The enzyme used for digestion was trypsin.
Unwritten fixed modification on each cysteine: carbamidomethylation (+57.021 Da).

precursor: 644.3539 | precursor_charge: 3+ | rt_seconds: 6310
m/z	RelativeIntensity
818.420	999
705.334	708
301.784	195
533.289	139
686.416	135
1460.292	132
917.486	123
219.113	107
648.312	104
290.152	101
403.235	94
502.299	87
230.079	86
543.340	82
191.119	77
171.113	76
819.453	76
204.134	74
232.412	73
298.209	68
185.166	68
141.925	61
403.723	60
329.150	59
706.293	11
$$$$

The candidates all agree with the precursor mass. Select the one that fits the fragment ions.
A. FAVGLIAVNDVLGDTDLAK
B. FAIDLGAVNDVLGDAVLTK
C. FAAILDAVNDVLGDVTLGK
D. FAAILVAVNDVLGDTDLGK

Best fit: D
Matched b and y ions per candidate: 1 for A, 1 for B, 4 for C and 10 for D.

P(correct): 0.99
Peaks accounted for: internal-VA = 171.113; a2+ = 191.119; y2+ = 204.134; b2+ = 219.113; b3+ = 290.152; internal-AIL = 298.209; b4+ = 403.235; y5+ = 533.289; y6+ = 648.312; b7+ = 686.416; y7+ = 705.334; y8+ = 818.420; y9+ = 917.486